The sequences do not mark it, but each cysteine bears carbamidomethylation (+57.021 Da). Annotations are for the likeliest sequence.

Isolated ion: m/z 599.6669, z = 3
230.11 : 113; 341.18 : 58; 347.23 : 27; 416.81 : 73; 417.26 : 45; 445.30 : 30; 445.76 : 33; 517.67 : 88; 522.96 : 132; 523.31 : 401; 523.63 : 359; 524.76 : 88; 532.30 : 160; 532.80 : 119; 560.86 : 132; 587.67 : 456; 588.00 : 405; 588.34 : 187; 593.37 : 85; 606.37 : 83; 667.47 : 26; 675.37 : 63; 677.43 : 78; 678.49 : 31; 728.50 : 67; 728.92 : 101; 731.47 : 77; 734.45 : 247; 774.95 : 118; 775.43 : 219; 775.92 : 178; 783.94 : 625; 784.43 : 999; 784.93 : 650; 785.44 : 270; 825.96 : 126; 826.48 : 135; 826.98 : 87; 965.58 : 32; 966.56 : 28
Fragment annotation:
y3 347.23
y6 606.37
y7 677.43
y8 734.45
y11 965.58
b7 731.47
b8++ 416.81
b12++ 560.86
b15++ 675.37
y6-H2O 588.34
b11-H2O++ 523.31
b11++ or y5-NH3 532.30
b18++ or y18-H2O++ 825.96
y7 isotope 678.49
Sequence: KHPVVAVTGSSGAGTTTVK
Confidence in the match: 0.99
PTMs: none
Chemical formula: C77H133N23O26
Error: -0.2 ppm
Share of listed intensity explained: 24%
Bonds covered: 7 of 18
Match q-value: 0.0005
From protein: Phosphoribulokinase (BAE27_08340, A0A1E7YM60)
Position in protein: 4-22
Protein's organism: Acidithiobacillus caldus
Order taken from the database: K1-V7, G9-S11, G14-T15, T17-K19

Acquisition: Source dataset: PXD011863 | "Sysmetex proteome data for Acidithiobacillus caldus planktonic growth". Sample origin: Acidithiobacillus caldus. Conditions of this sample: material: planktonic cells. Peptides were generated by digestion with trypsin. Instrument: LTQ Orbitrap Elite. Fragment tolerance: 0.5 m/z.